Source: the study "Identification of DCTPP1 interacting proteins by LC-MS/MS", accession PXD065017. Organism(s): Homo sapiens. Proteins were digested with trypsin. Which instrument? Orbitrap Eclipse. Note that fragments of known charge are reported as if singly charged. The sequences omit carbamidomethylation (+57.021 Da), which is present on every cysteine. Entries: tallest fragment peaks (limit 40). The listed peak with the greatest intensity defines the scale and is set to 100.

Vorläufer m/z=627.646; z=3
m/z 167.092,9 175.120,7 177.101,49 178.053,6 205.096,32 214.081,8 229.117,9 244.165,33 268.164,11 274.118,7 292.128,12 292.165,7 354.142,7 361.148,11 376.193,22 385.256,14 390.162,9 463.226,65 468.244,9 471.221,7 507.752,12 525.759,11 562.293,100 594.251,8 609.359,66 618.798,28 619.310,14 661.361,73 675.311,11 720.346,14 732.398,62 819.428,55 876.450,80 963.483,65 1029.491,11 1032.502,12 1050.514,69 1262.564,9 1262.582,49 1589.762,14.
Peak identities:
b2 292.165
b3-NH3 390.162
y9²⁺ 468.244
y10²⁺ 525.759
y6 619.310
y7 720.346
y10-H2O 1032.502
y10 1050.514
y12 1262.582
y15 1589.762
Matches: {"YKDLVPDN(deam)SKTADNATK": "75%"}
Measured neutral mass: 1879.916 Da